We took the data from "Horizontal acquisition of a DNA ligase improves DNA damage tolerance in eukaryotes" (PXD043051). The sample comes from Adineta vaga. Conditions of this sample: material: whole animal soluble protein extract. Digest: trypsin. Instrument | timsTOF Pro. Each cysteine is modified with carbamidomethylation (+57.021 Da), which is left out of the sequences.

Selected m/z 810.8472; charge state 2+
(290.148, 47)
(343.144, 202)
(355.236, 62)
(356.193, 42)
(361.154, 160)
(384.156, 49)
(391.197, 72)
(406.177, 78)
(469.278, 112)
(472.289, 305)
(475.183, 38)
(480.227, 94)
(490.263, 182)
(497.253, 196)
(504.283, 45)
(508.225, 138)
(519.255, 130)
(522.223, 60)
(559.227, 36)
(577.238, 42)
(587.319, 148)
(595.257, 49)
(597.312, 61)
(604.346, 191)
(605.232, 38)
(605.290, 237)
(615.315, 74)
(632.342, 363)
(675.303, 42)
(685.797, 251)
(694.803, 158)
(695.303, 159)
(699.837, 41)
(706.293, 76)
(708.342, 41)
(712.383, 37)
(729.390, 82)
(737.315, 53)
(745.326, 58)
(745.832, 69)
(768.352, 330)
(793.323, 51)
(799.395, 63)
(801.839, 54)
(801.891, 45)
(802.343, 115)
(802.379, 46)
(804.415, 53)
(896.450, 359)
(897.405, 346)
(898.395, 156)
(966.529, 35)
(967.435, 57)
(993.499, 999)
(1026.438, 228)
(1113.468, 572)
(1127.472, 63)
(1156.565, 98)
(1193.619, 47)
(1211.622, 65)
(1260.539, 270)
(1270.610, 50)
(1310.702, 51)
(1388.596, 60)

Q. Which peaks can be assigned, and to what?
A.
y2 290.148
b3-H2O 343.144
b3 361.154
a4 480.227
y4 490.263
b4 508.225
b5 595.257
y5 605.290
y11-H2O++ 685.797
y11++ 694.803
y11++ iso1 695.303
b6-H2O 706.293
y12++ 745.326
y12++ iso1 745.832
y6 768.352
prec-H2O++ 801.839
y8 1026.438
y9 1113.468
y10 1260.539
y11 1388.596

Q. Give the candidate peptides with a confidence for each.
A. MTQFSEEYDSIDR, 0.99

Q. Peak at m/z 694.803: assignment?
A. The peak at m/z 694.803 is assigned to y11++, which represents the last 11 residues (QFSEEYDSIDR), charge 2+.